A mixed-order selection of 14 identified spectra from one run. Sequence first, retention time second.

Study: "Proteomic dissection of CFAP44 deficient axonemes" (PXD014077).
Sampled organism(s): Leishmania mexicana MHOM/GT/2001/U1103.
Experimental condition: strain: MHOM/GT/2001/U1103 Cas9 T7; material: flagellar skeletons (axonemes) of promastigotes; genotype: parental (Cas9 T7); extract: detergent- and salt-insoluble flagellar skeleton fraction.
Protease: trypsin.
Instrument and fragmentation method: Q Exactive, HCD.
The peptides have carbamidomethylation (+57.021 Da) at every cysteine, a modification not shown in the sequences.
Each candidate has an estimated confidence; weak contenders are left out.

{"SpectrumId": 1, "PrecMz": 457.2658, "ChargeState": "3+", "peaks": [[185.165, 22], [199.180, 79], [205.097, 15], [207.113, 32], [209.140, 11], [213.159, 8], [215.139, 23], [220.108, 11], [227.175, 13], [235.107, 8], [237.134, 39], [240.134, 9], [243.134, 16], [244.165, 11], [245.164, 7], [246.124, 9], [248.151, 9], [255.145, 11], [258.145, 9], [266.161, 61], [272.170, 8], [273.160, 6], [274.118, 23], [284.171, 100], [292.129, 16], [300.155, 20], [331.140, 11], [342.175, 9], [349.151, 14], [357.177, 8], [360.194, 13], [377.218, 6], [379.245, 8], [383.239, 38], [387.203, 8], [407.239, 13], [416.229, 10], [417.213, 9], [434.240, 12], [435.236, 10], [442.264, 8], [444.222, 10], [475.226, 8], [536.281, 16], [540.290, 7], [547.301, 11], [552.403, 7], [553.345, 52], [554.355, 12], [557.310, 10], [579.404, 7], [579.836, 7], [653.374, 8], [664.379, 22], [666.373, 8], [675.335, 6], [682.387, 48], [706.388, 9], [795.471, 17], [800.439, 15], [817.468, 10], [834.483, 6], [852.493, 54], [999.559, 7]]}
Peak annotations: y2 (284.171), a2 (199.180), y2-H2O (266.161), y8 (852.493), y5 (553.345), y6 (682.387), VH internal (237.134), y3 (383.239), SF-CO internal (207.113), LE-CO internal (215.139), GSF-H2O internal (274.118), IV-CO internal (185.165), y6-H2O (664.379), GLE internal (300.155), y7 (795.471), LE internal (243.134), GSF internal (292.129), FG internal (205.097), GSFG internal (349.151), GIVH internal (407.239), b2 (227.175), VH-CO internal (209.140), b6-H2O (557.310), LGS internal (258.145), LGS-H2O internal (240.134), SF internal (235.107), GLEG internal (357.177), IV internal (213.159), y9 (999.559), y8-H2O (834.483)
Assignment: LLGSFGLEGIVHK
Est. probability: 99%
Recorded at 57.1 min

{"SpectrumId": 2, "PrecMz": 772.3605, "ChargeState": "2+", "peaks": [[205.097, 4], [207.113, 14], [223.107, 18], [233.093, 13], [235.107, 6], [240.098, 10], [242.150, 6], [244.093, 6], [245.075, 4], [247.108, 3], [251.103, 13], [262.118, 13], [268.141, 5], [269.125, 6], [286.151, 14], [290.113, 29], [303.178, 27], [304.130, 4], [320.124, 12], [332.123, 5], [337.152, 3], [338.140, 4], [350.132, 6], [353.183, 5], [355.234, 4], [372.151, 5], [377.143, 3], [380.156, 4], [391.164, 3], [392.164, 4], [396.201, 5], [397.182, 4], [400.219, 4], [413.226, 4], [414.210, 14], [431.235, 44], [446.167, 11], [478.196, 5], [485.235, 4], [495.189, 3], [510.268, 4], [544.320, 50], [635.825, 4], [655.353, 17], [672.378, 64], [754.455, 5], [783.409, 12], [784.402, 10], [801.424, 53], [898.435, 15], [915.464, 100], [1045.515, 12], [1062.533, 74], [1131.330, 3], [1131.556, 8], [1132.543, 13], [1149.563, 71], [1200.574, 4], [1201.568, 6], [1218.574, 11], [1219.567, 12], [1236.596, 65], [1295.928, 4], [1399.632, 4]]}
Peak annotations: y7 (915.464), y8 (1062.533), y9 (1149.563), y10 (1236.596), y5 (672.378), y6 (801.424), y4 (544.320), y3 (431.235), b3-H2O (290.113), y2 (303.178), SY-CO internal (223.107), y5-NH3 (655.353), y7-NH3 (898.435), y3-NH3 (414.210), y2-NH3 (286.151), SF-CO internal (207.113), SY internal (251.103), FN internal (262.118), y9-NH3 (1132.543), SY-H2O internal (233.093), y10-NH3 (1219.567), y6-H2O (783.409), y8-NH3 (1045.515), y9-H2O (1131.556), NE internal (244.093), SF internal (235.107), QL internal (242.150), SFNE internal (478.196), NEQ internal (372.151), y3-H2O (413.226), NEQL internal (485.235), FNE internal (391.164), b4-H2O (377.143)
Assignment: GSYSSFNEQLQQR
Est. probability: 99%
Recorded at 34.5 min

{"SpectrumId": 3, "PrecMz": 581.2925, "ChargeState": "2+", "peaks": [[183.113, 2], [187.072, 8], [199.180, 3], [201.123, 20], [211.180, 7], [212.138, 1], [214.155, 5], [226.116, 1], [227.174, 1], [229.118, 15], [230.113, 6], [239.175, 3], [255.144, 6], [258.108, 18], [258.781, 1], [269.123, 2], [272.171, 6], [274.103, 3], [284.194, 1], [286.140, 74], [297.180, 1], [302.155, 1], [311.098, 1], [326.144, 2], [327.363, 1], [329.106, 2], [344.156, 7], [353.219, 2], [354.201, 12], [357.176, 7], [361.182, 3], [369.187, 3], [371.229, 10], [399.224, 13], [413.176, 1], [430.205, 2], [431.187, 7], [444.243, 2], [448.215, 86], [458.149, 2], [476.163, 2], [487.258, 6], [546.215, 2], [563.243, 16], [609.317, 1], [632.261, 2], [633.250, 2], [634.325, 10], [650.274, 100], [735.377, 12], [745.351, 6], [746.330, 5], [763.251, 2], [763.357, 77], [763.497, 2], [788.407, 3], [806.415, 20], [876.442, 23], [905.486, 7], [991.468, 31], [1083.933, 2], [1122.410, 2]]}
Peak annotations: y6 (650.274), y4 (448.215), y7 (763.357), b3 (286.140), y9 (991.468), y8 (876.442), LS internal (201.123), y5 (563.243), LD internal (229.118), b4 (399.224), a4 (371.229), GE internal (187.072), y3-NH3 (344.156), y4-NH3 (431.187), y7-H2O (745.351), y7-NH3 (746.330), y3 (361.182), SGE internal (274.103), LL-CO internal (199.180), y5-NH3 (546.215), LS-H2O internal (183.113), y6-NH3 (633.250), y4-H2O (430.205), y6-H2O (632.261), LL internal (227.174)
Assignment: GLDLLSDSGER
Est. probability: 99%
Recorded at 45.7 min

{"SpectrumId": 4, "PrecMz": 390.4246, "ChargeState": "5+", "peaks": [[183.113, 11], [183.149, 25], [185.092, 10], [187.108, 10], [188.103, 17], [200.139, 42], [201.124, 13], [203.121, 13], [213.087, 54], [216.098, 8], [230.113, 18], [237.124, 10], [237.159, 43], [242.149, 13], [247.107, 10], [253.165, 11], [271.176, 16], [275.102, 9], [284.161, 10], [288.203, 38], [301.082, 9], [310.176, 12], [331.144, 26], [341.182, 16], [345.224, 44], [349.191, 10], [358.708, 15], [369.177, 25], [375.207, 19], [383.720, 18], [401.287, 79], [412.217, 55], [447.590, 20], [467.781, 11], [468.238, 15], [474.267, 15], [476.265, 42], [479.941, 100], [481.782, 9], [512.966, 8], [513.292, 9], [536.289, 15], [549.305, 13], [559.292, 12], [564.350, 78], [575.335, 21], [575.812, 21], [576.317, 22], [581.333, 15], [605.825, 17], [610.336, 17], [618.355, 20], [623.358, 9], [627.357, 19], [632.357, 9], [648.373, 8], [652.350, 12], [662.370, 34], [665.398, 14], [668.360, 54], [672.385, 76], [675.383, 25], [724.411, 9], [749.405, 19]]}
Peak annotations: y12^3 (479.941), y6 (672.385), b4 (412.217), y3 (345.224), y4 (476.265), b2 (200.139), y2 (288.203), y11-NH3^2 (662.370), y5 (575.335), y11^3 (447.590), y10-NH3^2 (605.825), KPD internal (341.182), y2-NH3 (271.176), y9^2 (536.289), b2-NH3 (183.113), y13^3 (512.966)
Assignment: AKPDVPLRNERPVMGLR
Est. probability: 99%
Recorded at 33.3 min

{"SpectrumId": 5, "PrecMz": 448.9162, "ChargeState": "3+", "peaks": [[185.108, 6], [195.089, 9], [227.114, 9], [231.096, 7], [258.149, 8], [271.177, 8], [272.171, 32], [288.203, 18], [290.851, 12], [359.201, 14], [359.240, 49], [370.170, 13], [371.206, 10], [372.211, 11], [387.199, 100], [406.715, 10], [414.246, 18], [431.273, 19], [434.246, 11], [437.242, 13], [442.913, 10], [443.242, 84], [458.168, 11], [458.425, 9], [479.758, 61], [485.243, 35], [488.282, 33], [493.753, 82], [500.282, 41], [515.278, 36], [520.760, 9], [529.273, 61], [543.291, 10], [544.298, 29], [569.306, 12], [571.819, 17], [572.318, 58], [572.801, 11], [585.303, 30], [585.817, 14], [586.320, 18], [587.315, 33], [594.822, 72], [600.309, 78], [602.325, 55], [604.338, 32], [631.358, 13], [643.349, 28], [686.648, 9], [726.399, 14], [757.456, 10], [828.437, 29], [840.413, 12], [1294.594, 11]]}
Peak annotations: b3 (387.199), prec-NH3^3 (443.242), b8^2 (493.753), y10^2 (594.822), b9^2 (529.273), y5 (602.325), y3 (359.240), b4 (500.282), b8-NH3^2 (485.243), b5 (587.315), y4 (488.282), y5-NH3 (585.303), y7-NH3 (828.437), y9^2 (544.298), y2 (288.203), b10^2 iso1 (586.320), b10^2 (585.817), a3 (359.201), b3-NH3 (370.170), b5-H2O (569.306), b6^2 (372.211), prec-H2O^3 (442.913), y6-NH3^2 (371.206), b9-NH3^2 (520.760), y2-NH3 (271.177), TE internal (231.096)
Assignment: RTELSRNEAIR
Est. probability: 99%
Recorded at 17.1 min

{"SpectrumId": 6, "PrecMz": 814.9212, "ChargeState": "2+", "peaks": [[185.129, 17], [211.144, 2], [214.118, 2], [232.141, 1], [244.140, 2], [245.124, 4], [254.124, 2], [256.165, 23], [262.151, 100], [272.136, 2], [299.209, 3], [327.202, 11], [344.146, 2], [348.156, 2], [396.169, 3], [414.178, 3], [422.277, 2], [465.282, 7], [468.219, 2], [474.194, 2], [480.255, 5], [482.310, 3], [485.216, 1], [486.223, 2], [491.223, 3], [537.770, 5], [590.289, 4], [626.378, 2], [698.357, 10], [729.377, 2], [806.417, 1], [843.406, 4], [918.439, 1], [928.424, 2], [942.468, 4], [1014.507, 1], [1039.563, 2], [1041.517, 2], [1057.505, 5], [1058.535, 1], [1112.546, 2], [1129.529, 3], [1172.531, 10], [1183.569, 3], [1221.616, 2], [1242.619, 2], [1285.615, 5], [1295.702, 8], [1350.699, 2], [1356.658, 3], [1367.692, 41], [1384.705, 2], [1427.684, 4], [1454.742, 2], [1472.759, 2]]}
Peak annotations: y2 (262.151), b13 (1367.692), b3 (256.165), b2 (185.129), b4 (327.202), y10-NH3 (1172.531), y9-NH3 (1057.505), y8^2 (480.255), y11-NH3 (1285.615), y9^2 (537.770), y7-NH3 (843.406), y2-NH3 (245.124), y13-NH3 (1427.684), y8-NH3 (942.468), y5 (590.289), a4 (299.209), y12-NH3 (1356.658), y4 (491.223), y2-H2O (244.140), VN internal (214.118), IDD internal (344.146), b5-H2O (422.277), y4-NH3 (474.194)
Assignment: AIAAIDDVNRVNDSR
Est. probability: 99%
Recorded at 34.1 min

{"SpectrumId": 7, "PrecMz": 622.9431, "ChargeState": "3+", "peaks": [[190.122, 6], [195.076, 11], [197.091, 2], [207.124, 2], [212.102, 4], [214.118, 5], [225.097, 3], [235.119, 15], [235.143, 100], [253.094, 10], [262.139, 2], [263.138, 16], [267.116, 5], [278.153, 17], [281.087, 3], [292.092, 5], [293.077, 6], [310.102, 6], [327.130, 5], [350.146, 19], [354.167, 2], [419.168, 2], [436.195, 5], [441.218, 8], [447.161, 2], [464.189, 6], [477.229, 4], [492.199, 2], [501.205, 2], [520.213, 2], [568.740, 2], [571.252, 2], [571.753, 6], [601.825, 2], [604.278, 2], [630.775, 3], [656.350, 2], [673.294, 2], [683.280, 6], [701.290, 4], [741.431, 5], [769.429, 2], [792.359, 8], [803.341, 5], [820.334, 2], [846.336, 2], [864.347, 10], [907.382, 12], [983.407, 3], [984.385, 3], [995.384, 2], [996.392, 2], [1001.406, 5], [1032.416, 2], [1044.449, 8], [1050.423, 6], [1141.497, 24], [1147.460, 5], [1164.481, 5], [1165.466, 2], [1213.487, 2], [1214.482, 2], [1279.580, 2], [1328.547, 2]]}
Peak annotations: a2 (235.143), y9 (1141.497), PDH internal (350.146), y2 (278.153), b2 (263.138), HP internal (235.119), y7 (907.382), DH internal (253.094), y8 (1044.449), y3 (441.218), y6 (792.359), NPDH internal (464.189), VN internal (214.118), NPD internal (327.130), NP internal (212.102), PHDTSY internal (701.290), DH-CO internal (225.097), y10-H2O^2 (630.775), HP-CO internal (207.124), y9^2 (571.252), y4 (604.278), y5-H2O (673.294)
Assignment: YVNPDHPHDTSYYMK
Est. probability: 99%
Recorded at 24.8 min

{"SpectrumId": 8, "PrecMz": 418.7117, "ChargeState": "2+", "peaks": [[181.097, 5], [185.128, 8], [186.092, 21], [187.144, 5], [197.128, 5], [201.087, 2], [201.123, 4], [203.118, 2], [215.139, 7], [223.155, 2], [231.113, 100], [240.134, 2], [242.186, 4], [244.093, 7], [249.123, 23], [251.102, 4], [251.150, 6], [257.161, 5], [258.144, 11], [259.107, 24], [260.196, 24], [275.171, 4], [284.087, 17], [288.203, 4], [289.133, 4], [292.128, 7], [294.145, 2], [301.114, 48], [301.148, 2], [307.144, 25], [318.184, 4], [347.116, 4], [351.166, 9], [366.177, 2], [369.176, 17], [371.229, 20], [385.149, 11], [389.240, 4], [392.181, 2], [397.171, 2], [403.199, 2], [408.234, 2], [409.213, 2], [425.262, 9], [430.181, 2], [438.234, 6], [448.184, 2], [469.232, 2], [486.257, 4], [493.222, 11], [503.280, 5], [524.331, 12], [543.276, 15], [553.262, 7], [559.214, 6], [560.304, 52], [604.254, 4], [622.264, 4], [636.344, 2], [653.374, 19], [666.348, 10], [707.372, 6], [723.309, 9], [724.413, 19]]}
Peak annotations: y5 (560.304), GNE internal (301.114), b2-H2O (259.107), y2 (260.196), a2 (249.123), y3-H2O (371.229), y5-NH3 (543.276), b5-H2O (559.214), y6 (707.372), y4 (503.280), y3 (389.240), y2-H2O (242.186), y4-NH3 (486.257), b4 (448.184)
Assignment: EFGNEIK
Est. probability: 99%
Recorded at 24.9 min

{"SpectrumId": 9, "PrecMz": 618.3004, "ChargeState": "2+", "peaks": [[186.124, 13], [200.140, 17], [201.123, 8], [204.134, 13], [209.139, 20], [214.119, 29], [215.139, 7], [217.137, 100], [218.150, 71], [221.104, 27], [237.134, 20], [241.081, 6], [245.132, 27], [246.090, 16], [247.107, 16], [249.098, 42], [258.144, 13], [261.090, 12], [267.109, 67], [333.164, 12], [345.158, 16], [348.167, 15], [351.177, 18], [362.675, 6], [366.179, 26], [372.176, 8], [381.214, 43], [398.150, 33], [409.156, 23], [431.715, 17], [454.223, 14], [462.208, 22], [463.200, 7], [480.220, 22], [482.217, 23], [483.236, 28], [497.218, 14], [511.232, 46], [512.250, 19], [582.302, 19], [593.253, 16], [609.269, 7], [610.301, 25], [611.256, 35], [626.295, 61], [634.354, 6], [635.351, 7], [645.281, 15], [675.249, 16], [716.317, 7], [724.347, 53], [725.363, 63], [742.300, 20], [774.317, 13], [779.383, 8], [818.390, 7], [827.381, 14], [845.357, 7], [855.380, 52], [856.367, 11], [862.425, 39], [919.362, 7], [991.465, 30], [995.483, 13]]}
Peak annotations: a2 (217.137), y2 (218.150), EH internal (267.109), y6 (725.363), y5 (626.295), b6 (724.347), b7 (855.380), b4 (511.232), y3 (381.214), EH-H2O internal (249.098), y7 (862.425), MEH internal (398.150), y8 (991.465), VN internal (214.119), a4 (483.236), b2 (245.132), EHV internal (366.179), b5 (610.301), NMY internal (409.156), HVNM internal (482.217), EHVN internal (480.220), HV-CO internal (209.139), HV internal (237.134), y4 (512.250), a5 (582.302), HVN internal (351.177), y7^2 (431.715), y2-H2O (200.140), NM internal (246.090), VNM internal (345.158), EHV-H2O internal (348.167), MEHV internal (497.218), VN-CO internal (186.124), ME internal (261.090), y2-NH3 (201.123), y5-NH3 (609.269), b6^2 (362.675)
Assignment: LMEHVNMYAK
Est. probability: 99%
Recorded at 30.2 min

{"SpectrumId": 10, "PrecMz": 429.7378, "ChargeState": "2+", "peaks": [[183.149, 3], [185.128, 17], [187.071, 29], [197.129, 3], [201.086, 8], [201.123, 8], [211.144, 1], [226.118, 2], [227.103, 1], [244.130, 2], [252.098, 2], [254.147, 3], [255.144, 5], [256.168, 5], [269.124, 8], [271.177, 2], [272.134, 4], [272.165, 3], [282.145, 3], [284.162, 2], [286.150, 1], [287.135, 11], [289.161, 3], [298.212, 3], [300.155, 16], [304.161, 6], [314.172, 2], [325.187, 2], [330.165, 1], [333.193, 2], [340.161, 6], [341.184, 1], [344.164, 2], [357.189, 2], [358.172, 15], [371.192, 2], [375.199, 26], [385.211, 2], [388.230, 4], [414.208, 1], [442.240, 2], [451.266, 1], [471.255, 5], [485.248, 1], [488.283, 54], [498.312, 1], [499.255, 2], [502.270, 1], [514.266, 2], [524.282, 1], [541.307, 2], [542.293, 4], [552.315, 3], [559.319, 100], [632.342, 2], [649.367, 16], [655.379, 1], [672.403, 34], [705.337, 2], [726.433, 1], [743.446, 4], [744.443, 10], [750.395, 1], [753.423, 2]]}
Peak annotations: y5 (559.319), y4 (488.283), y6 (672.403), b2 (187.071), y3 (375.199), AL internal (185.128), b3 (300.155), y3-NH3 (358.172), y2-NH3 (287.135), AE internal (201.086), y2 (304.161), y4-NH3 (471.255), y7 (743.446), y5-NH3 (542.293), LAL internal (298.212), b3-H2O (282.145), b4 (371.192), ALAE internal (385.211), LAE internal (314.172), y5-H2O (541.307), y3-H2O (357.189), y6-NH3 (655.379), y2-H2O (286.150)
Assignment: DALALAER
Est. probability: 99%
Recorded at 34.9 min

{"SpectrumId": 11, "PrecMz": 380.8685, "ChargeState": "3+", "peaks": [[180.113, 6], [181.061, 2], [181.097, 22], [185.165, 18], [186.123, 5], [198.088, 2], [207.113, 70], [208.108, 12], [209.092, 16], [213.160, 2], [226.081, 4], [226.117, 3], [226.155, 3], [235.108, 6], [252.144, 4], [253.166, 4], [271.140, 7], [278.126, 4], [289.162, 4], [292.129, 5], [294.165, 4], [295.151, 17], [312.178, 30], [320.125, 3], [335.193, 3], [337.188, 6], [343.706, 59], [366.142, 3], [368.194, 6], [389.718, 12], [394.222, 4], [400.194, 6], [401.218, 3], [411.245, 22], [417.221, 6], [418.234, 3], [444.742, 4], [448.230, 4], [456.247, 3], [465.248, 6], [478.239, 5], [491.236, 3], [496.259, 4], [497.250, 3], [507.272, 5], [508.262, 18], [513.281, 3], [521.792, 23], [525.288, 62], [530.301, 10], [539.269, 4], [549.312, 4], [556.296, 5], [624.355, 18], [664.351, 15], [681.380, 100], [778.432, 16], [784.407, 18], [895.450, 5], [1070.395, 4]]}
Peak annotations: y6 (681.380), a2 (207.113), y4 (525.288), y2 (312.178), y3 (411.245), y5 (624.355), y4-NH3 (508.262), y2-NH3 (295.151), y7 (778.432), y6-NH3 (664.351), y7^2 (389.718), GVN internal (271.140), PGVN internal (368.194), b2 (235.108), YQ internal (292.129), y2-H2O (294.165), y3-NH3 (394.222), QP internal (226.117)
Assignment: AYQPGVNVHR
Est. probability: 99%
Recorded at 20.2 min

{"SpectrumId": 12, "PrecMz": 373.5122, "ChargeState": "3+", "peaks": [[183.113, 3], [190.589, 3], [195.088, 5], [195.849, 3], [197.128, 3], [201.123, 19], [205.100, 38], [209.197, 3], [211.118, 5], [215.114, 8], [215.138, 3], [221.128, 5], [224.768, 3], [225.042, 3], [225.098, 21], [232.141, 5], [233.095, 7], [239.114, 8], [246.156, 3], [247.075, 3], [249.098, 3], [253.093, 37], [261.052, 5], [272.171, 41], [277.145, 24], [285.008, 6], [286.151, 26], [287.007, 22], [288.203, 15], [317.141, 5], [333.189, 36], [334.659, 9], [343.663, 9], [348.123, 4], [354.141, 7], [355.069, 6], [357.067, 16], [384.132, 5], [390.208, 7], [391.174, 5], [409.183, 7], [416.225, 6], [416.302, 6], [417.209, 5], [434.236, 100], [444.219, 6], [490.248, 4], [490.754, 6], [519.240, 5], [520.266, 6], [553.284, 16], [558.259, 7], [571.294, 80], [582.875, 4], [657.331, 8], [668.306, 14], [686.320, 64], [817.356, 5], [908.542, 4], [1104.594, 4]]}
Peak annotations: y4 (434.236), y5 (571.294), y6 (686.320), TM-CO internal (205.100), DH internal (253.093), y3 (333.189), y5^2 (286.151), y5-H2O^2 (277.145), DH-CO internal (225.098), b2 (201.123), y5-H2O (553.284), y6-H2O (668.306), y6^2 (343.663), y6-H2O^2 (334.659), y2-NH3 (215.114), HT internal (239.114), y7^2 (409.183), TM internal (233.095), DHT internal (354.141), y4-H2O (416.225), y7 (817.356), y2 (232.141), y4-NH3 (417.209), MDH internal (384.132), HT-CO internal (211.118), TMD internal (348.123), MD internal (247.075), b2-H2O (183.113)
Assignment: TVTMDHTTGR
Est. probability: 99%
Recorded at 15.6 min

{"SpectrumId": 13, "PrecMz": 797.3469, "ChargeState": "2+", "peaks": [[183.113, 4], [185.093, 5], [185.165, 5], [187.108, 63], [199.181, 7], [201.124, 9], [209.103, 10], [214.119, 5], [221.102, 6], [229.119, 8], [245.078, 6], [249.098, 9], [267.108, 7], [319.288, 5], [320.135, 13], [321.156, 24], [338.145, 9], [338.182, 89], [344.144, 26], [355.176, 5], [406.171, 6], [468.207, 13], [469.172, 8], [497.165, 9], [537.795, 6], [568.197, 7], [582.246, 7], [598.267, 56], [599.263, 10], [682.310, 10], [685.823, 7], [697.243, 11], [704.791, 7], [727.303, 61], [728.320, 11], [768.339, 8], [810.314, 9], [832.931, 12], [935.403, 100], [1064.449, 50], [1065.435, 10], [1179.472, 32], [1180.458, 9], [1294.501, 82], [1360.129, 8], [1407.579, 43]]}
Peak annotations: y7 (935.403), y2 (338.182), y10 (1294.501), b2 (187.108), y5 (727.303), y4 (598.267), y8 (1064.449), y11 (1407.579), y9 (1179.472), LDD internal (344.144), y2-NH3 (321.156), EHA-H2O internal (320.135), y7^2 (468.207), HA internal (209.103), LD-CO internal (201.124), EHA internal (338.145), DDEH internal (497.165), EH-H2O internal (249.098), LD internal (229.119), EH internal (267.108), DE internal (245.078)
Assignment: SVLDDEHAEMEYR
Est. probability: 99%
Recorded at 35.0 min

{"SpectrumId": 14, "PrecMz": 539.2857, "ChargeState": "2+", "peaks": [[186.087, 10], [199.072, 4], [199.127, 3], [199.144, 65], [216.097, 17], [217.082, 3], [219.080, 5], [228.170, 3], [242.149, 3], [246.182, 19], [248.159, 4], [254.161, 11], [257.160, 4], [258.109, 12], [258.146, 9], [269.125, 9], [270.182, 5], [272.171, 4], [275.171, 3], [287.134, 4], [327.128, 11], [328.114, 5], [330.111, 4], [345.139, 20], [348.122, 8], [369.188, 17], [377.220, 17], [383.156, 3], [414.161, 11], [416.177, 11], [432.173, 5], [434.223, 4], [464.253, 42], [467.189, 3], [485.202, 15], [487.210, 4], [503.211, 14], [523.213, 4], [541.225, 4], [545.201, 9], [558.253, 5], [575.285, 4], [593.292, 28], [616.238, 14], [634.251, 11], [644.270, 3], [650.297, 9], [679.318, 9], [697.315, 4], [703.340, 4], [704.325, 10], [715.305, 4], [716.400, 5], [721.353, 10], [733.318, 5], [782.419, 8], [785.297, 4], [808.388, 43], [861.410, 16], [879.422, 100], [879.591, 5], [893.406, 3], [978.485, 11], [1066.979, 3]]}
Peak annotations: y8 (879.422), b2 (199.144), y7 (808.388), y4 (464.253), y5 (593.292), SQE internal (345.139), y2 (246.182), SQ internal (216.097), y3 (377.220), y8-H2O (861.410), QE internal (258.109), ASQE internal (416.177), SQE-H2O internal (327.128), y9 (978.485), y6-NH3 (704.325), y6 (721.353), VAS internal (258.146), ASQ-H2O internal (269.125), ESM internal (348.122), b3 (270.182), SM internal (219.080), SQES internal (432.173), ES-H2O internal (199.072), y5-H2O (575.285), ASQ internal (287.134), ESM-H2O internal (330.111), y6-H2O (703.340), ES internal (217.082), y2-H2O (228.170)
Assignment: VVASQESMVK
Est. probability: 99%
Recorded at 21.7 min